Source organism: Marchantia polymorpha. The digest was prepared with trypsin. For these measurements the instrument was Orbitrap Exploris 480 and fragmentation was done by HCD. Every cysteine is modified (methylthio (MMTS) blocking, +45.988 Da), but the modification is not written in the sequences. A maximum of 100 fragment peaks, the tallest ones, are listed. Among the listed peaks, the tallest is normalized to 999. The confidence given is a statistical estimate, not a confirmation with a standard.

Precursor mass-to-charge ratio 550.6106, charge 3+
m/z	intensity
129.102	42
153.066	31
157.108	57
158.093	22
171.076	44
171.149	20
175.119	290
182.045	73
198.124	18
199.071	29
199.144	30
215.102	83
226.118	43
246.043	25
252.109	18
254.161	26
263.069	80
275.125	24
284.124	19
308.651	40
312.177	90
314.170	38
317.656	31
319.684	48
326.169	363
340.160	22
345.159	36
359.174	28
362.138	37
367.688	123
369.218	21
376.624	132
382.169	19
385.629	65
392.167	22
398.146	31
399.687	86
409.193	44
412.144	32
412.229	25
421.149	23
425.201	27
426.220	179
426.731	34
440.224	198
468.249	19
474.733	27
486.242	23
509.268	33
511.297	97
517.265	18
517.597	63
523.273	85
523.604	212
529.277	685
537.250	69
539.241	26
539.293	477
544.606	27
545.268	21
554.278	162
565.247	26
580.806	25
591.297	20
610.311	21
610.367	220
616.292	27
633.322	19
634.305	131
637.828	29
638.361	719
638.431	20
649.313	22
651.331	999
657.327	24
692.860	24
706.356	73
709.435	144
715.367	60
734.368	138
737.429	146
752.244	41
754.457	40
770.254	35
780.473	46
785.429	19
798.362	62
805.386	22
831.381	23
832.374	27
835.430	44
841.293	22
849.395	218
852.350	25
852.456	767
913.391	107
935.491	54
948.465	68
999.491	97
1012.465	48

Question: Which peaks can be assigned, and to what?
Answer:
175.119 → y1
312.177 → y2
426.220 → y3
554.278 → y4
651.331 → y5
326.169 → y5^2
798.362 → y6
399.687 → y6^2
913.391 → y7
1012.465 → y8
254.161 → b2
440.224 → b4
539.293 → b5
638.361 → b6
319.684 → b6^2
737.429 → b7
369.218 → b7^2
852.456 → b8
426.731 → b8^2
999.491 → b9
157.108 → y1-H2O
158.093 → y1-NH3
409.193 → y3-NH3
537.250 → y4-NH3
634.305 → y5-NH3
317.656 → y5-NH3^2
734.368 → y6-CH4SO
367.688 → y6-CH4SO^2
849.395 → y7-CH4SO
948.465 → y8-CH4SO
835.430 → b8-NH3
935.491 → b9-CH4SO
412.229 → a4
511.297 → a5
610.367 → a6
709.435 → a7
529.277 → precursor-CH4SO^3
544.606 → precursor-H2O^3
171.149 → VV-CO internal
198.124 → PQ-CO internal
199.144 → VV internal
215.102 → VD internal
226.118 → PQ internal
252.109 → NH internal
263.069 → DM(ox) internal
284.124 → PGE internal
314.170 → VVD internal
340.160 → PQN internal
362.138 → VDM(ox) internal

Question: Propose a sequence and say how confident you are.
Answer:
1. RPGEVVVDM(ox)PQNHR: 99%

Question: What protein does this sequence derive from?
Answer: Mechanosensitive ion channel MscS domain-containing protein (AXG93_1774s1370, A0A176W1U8), residues 334 to 347.